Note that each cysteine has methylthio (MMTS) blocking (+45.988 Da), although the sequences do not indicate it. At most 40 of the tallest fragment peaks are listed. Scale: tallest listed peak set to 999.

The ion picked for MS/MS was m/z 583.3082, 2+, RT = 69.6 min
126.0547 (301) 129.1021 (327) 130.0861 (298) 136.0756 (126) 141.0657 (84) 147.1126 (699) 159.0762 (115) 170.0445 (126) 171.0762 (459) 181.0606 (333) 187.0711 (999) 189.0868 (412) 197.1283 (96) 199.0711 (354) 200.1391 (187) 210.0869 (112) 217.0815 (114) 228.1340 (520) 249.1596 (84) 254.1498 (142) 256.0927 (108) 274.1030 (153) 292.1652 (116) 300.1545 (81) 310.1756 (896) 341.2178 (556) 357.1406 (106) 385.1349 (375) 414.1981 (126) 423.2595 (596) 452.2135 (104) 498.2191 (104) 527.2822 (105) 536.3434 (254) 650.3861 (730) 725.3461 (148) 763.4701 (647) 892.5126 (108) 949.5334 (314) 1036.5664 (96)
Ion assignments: 187.0711: int GE | 310.1756: y2 | 650.3861: y5 | 147.1126: y1 | 763.4701: y6 | 423.2595: y3 | 341.2178: int INI | 228.1340: int IN | 189.0868: a2 | 385.1349: b4-H2O | 199.0711: b2-H2O | 129.1021: y1-H2O | 949.5334: y8 | 130.0861: y1-NH3 | 536.3434: y4 | 200.1391: int IN-CO | 274.1030: b3 | 725.3461: b7-H2O | 136.0756: immonium Y | 414.1981: int GEIN | 292.1652: y2-H2O | 159.0762: int GE-CO | 217.0815: b2 | 256.0927: b3-H2O | 892.5126: y7 | 498.2191: b5-H2O | 1036.5664: y9 | 300.1545: int GEI
Putative IDs:
  ESGEINILYK, 99%
Calculated mass: 1164.6027 Da; Taxon: Marchantia polymorpha; Observed mass: 1164.602 Da; Residues the ladder does not order: none

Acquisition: The sample under study is from Marchantia polymorpha. Enzyme: trypsin. Mass spectrometer Orbitrap Exploris 480, fragmentation HCD.